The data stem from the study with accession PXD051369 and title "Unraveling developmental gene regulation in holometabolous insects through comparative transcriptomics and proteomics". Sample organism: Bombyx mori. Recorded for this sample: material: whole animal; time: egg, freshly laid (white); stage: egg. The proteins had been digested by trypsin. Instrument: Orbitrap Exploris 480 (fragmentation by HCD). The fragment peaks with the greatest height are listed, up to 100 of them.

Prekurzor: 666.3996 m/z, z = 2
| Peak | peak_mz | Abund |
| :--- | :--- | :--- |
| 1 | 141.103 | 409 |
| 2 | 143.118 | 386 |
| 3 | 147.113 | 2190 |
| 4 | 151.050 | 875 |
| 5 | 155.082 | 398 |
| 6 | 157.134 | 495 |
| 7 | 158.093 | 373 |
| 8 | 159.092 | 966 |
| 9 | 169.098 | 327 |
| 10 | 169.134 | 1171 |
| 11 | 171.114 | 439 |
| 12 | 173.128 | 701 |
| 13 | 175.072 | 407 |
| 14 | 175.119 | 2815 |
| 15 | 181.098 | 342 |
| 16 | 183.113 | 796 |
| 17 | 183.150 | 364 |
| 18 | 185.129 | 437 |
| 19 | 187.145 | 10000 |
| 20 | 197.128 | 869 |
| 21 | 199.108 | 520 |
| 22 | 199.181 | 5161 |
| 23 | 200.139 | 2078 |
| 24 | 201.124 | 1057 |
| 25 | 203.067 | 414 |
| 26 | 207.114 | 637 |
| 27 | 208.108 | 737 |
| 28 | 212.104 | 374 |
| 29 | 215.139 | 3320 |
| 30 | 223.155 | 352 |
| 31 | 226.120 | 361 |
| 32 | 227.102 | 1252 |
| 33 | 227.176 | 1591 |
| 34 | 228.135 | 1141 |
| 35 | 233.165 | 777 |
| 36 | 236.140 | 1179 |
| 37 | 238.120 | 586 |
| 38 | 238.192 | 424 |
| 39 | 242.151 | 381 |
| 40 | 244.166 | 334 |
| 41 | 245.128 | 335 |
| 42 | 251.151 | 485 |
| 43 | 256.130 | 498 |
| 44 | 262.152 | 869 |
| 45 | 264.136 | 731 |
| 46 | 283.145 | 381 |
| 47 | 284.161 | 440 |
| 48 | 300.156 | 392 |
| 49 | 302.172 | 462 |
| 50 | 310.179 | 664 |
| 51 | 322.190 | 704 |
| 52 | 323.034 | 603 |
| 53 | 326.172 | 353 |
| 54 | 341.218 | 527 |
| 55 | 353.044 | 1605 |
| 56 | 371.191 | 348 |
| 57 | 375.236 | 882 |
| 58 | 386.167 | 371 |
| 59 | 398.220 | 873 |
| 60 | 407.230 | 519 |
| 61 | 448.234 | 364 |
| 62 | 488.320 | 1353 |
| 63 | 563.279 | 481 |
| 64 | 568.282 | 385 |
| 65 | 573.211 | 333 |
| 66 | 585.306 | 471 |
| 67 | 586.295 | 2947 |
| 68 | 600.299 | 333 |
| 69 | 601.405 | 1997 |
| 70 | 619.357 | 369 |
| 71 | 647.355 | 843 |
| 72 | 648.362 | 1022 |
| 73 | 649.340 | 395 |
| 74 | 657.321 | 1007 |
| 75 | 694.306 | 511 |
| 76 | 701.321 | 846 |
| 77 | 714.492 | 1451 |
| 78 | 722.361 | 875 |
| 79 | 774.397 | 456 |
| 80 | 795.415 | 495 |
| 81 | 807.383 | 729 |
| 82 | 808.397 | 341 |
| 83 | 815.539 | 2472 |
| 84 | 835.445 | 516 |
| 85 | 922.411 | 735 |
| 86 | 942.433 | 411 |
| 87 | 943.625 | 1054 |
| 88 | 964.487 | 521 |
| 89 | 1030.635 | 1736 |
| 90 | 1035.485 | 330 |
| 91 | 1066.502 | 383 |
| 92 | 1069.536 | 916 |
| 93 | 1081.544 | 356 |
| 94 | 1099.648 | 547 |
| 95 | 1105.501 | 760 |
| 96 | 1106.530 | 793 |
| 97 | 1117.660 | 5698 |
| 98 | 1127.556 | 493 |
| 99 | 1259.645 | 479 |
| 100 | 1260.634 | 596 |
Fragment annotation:
- 175.119: y1 +R
- 262.152: y2 +S
- 375.236: y3 +L
- 488.320: y4 +L
- 601.405: y5 +I
- 714.492: y6 +I
- 815.539: y7 +T
- 1030.635: y9 +SQ
- 1117.660: y10 +S
- 215.139: b2 +TL
- 302.172: b3 +S
- 158.093: y1-NH3
- 245.128: y2-NH3
- 1099.648: y10-H2O
- 197.128: b2-H2O
- 284.161: b3-H2O
- 371.191: b4-H2O
- 600.299: b6-H2O
- 187.145: a2
Interpretation: TLSSQTIILLSR [firm, 99%]
PTMs: none; Molecular formula: C58H106N16O19; Monoisotopic mass: 1330.7820 Da; Precursor error: +2.0 ppm; Source protein: Ku domain-containing protein (A0A8R2AGD4); Organism: Bombyx mori; Measured neutral mass: 1330.785 Da